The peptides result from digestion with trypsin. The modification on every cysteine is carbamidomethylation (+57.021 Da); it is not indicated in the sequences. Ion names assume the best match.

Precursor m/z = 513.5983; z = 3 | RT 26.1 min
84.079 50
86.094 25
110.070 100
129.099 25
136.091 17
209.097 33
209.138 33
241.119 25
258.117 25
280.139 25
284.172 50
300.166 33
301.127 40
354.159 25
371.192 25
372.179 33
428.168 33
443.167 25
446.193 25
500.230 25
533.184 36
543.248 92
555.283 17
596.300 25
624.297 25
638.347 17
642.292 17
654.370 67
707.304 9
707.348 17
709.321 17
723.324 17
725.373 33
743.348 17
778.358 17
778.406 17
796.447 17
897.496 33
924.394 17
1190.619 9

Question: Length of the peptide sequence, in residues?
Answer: 15 residues long.

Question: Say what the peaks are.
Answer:
284.172	y2
654.370	y6
725.373	y7
796.447	y8
897.496	y9
446.193	b4
543.248	b5
642.292	b6
743.348	b7
372.179	b7(2+)
778.406	y8-18
428.168	b4-18
624.297	b6-18
280.139	int. AAH
371.192	int. AADI
555.283	int. PVTAAD
84.079	Imm-K-17
86.094	Imm-L/I
110.070	Imm-H

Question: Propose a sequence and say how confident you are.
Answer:
1) KDDSPVTAADIAAHK (very high, 99%)

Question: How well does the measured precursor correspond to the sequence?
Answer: The theoretical m/z is 513.5985, which gives an error of -0.4 ppm.

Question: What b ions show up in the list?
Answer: b4, b5, b6 and b7.

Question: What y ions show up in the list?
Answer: y2, y6, y7, y8 and y9.